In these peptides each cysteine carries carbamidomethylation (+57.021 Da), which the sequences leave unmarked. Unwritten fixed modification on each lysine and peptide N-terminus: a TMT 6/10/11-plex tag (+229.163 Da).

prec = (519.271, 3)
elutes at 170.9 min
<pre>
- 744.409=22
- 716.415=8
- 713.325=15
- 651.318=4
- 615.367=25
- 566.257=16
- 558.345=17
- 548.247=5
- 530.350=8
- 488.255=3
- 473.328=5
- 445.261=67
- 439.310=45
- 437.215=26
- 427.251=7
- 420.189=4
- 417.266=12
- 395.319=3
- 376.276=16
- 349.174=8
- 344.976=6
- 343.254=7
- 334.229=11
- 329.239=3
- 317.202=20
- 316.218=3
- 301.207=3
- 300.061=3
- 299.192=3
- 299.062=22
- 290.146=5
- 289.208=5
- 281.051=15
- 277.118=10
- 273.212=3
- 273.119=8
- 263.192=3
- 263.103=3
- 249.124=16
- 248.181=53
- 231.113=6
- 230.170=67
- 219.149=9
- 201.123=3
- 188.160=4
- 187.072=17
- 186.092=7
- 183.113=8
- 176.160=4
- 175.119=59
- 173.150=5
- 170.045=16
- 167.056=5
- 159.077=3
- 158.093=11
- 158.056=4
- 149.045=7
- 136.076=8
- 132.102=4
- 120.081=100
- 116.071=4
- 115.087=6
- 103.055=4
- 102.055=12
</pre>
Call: SQLGEVFEFDR [very strong]
Intensity explained: 64%
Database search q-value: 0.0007
Order not shown by the fragments: none
What each peak is: 120.081 (Imm-F), 230.170 (cleaved tag), 445.261 (b2), 175.119 (y1), 437.215 (y3), 615.367 (b4), 744.409 (b5), 317.202 (b1), 558.345 (b3), 187.072 (int. GE), 566.257 (y4), 249.124 (int. FE-CO), 713.325 (y5), 417.266 (a2), 102.055 (Imm-E), 158.093 (y1-NH3), 277.118 (int. FE), 530.350 (a3), 716.415 (a5), 273.119 (y2-NH3), 427.251 (b2-H2O), 290.146 (y2), 289.208 (a1), 548.247 (y4-H2O), 420.189 (y3-NH3), 263.103 (int. FD), 159.077 (int. GE-CO)

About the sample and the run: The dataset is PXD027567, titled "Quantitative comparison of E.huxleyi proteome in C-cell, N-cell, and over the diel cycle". Species sampled: Emiliania huxleyi. The digesting enzyme was trypsin. MS instrument: Q Exactive HF | fragmentation: HCD.